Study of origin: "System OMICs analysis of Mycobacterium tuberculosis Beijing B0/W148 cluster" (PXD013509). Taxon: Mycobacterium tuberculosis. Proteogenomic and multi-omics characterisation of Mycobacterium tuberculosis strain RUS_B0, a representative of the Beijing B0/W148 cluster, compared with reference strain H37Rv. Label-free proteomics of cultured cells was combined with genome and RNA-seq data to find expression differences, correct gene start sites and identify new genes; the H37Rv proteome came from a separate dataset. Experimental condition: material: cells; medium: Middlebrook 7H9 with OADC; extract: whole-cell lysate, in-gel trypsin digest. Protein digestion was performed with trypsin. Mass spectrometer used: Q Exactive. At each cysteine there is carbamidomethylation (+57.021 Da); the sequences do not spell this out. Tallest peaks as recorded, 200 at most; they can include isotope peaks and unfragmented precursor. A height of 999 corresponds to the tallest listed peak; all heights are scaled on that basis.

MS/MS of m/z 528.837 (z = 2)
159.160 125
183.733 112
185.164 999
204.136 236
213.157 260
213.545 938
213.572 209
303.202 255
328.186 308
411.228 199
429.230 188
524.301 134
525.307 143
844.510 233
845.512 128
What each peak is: 185.164 [a(2)], 204.136 [y(2)], 213.157 [b(2)], 303.202 [y(3)], 328.186 [b(3)], 429.230 [internal-DLVT], 844.510 [y(8)], 845.512 [y(8) M+1]
Candidate: LVDLVTLVGK
Probability correct: 90%
Modifications: none
Monoisotopic mass: 1055.6590 Da
Intensity explained: 58%
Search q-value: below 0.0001
Source protein: Glyceraldehyde-3-phosphate dehydrogenase (gap, P9WN83)
Precursor neutral mass: 1055.659 Da
Residues whose order the peaks leave open: L1-V2, L4-L7, G9-K10